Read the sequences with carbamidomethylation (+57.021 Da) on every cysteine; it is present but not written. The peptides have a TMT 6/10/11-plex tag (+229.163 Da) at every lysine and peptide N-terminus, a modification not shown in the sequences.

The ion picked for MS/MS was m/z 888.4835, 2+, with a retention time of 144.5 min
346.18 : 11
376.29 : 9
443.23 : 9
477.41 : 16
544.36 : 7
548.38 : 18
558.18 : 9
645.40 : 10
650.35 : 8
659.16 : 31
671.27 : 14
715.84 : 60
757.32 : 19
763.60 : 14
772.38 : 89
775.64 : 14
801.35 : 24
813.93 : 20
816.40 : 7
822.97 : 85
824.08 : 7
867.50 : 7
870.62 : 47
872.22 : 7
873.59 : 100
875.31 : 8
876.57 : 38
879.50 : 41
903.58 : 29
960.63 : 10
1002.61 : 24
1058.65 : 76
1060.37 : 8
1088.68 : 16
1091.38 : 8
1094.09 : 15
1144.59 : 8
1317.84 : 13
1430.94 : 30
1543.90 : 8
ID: NVTTDISQNDILTL
Estimated probability: 99%
Mods: only the fixed ones
Chemical formula: C73[13C]4H131N18[15N]O28
Precursor mass error: +0.5 ppm
Matched intensity: 30%
Backbone bonds with an ion: 9 of 13
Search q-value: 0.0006
Observed mass: 1774.952 Da
Annotated peaks:
| m/z | ion |
|---|---|
| 346.18 | y_3 |
| 443.23 | b_2 |
| 544.36 | b_3 |
| 645.40 | b_4 |
| 816.40 | y_7 |
| 873.59 | b_6 |
| 879.50 | precursor-H2O²⁺ |
| 903.58 | y_8 |
| 960.63 | b_7 |
| 1088.68 | b_8 |
| 1317.84 | b_10 |
| 1430.94 | b_11 |
| 1543.90 | b_12 |

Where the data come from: Sample from Paratrimastix pyriformis. Sample details: material: cells; tmt channels: differential centrifugation subcellular fractions (LOPIT). The proteins were cleaved with trypsin. Fragmentation was carried out by CID, with Orbitrap Fusion as the instrument. Fragment m/z values are accurate only to about 0.5.